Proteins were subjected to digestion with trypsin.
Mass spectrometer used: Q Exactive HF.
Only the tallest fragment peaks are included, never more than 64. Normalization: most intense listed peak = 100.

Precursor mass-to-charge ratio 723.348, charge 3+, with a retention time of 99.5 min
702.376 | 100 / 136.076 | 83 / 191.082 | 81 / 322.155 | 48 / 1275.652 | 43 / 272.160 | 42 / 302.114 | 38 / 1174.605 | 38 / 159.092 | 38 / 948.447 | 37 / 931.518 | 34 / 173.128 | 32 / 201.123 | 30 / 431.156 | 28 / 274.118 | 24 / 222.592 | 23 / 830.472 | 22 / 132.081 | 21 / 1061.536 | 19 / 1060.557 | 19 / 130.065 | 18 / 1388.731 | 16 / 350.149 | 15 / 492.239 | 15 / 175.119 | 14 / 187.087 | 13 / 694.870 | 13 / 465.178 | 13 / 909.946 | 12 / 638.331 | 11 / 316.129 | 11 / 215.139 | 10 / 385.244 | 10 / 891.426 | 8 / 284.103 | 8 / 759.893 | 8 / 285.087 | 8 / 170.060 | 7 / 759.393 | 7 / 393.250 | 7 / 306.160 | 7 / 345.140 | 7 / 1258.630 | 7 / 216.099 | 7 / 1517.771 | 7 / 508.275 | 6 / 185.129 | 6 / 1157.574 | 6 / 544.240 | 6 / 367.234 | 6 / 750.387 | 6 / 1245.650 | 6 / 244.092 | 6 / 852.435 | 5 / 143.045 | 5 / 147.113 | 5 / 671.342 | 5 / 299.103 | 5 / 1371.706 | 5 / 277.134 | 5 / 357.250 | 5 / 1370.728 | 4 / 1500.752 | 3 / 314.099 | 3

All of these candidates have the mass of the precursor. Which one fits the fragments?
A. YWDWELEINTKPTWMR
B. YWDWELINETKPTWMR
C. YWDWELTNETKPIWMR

Answer: C
b and y ions with a match: 13 for A, 13 for B and 18 for C.

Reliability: confident, 99%
Interpreted peaks:
y5 702.376
imm Y 136.076
a2 322.155
y10 1275.652
internal WD 302.114
y9 1174.605
imm W 159.092
y7 931.518
internal DWE 431.156
internal WD-CO 274.118
y6 830.472
y8 1060.557
y11 1388.731
b2 350.149
y3 492.239
y1 175.119
y11^2 694.870
b3 465.178
y14^2 909.946
y10^2 638.331
internal WE 316.129
internal LT 215.139
y12^2+i 759.893
y12^2 759.393
y2 306.160
internal TNE 345.140
y10-NH3 1258.630
internal TN 216.099
y12 1517.771
y9-NH3 1157.574
internal DWEL 544.240
y12-H2O^2 750.387
internal NE 244.092
y13^2 852.435
y11-NH3 1371.706
y11-H2O 1370.728
y12-NH3 1500.752
Another precursor seems to contribute: SIALLGGYYDFVK [z=2] - y1 147.113, b2 201.123, b3 272.160, b4 385.244, y3 393.250, y4 508.275, y5 671.342, y7 891.426, y8 948.447, y9 1061.536, y11 1245.650